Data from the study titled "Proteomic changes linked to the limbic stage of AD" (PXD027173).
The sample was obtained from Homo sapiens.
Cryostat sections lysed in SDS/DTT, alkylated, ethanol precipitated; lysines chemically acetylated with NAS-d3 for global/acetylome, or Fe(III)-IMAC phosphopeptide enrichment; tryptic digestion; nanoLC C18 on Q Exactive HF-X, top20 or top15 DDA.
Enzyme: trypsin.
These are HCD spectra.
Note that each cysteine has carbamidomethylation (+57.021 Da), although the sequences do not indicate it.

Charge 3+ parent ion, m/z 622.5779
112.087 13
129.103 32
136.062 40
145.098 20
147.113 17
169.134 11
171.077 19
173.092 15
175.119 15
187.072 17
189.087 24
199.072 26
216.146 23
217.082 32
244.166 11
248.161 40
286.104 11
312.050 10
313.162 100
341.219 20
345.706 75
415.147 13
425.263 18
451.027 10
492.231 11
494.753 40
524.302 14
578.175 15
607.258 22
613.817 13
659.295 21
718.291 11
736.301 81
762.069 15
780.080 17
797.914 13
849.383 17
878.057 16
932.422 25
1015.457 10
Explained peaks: y1-H2O 129.103 | y1 147.113 | y3-H2O++ 173.092 | a2 189.087 | b2-H2O 199.072 | b2 217.082 | y2 248.161 | b3-H2O 286.104 | b4-H2O 415.147 | y4 492.231 | y5 607.258 | y6-H2O 718.291 | y6 736.301 | y7 849.383 | y8-H3PO4 932.422
Interpretation: ESSESTNTT[+79.9663]IEDEDTK
Est. probability: 45%
Could also be: ESSES[+79.9663]TNTTIEDEDTK (confidence 15%); ESSESTNT[+79.9663]TIEDEDTK (confidence 15%); ESS[+79.9663]ESTNTTIEDEDTK (confidence 10%); another sequence or form (confidence 15%)
The doubt is over which residue is modified.
Taxon: Homo sapiens